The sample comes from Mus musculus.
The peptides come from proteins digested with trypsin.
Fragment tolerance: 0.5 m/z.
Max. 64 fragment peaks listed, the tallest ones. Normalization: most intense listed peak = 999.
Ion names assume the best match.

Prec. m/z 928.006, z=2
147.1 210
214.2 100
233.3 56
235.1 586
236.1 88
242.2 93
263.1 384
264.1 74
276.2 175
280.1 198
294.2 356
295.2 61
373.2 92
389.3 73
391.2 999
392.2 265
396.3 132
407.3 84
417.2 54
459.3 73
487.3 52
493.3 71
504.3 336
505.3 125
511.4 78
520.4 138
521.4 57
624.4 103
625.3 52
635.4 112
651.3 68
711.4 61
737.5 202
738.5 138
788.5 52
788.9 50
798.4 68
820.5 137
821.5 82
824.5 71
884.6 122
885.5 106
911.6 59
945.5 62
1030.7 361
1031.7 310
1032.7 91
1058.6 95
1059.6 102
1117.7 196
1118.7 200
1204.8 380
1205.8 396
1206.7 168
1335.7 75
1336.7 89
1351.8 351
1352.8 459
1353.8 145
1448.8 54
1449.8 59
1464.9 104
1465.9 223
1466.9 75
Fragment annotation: 147.1 (y1 +K); 294.2 (y2 +F); 407.3 (y3 +L); 520.4 (y4 +L); 635.4 (y5 +D); 820.5 (y7 +GK); 1030.7 (y9 +PL); 1117.7 (y10 +S); 1204.8 (y11 +S); 1351.8 (y12 +F); 1464.9 (y13 +L); 263.1 (b2 +DF); 391.2 (b3 +Q); 504.3 (b4 +L); 651.3 (b5 +F); 1335.7 (b12); 1448.8 (b13 +L); 276.2 (y2-H2O); 389.3 (y3-H2O); 373.2 (b3-H2O); 487.3 (b4-NH3); 235.1 (a2); 392.2 (b3 13C); 505.3 (b4 13C); 521.4 (y4 13C); 821.5 (y7 13C); 1449.8 (b13 13C)
ID: DFQLFSSPLGKDLLFK - high
Mods: none
Monoisotopic mass: 1853.9927 Da
Intensity explained: 56%
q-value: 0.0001
Protein: Serotransferrin (Tf, Q921I1)
Location: 300-315
Organism: Mus musculus
Precursor neutral mass: 1853.997 Da
Residues the ladder does not order: D1-F2, P8-L9, G10-K11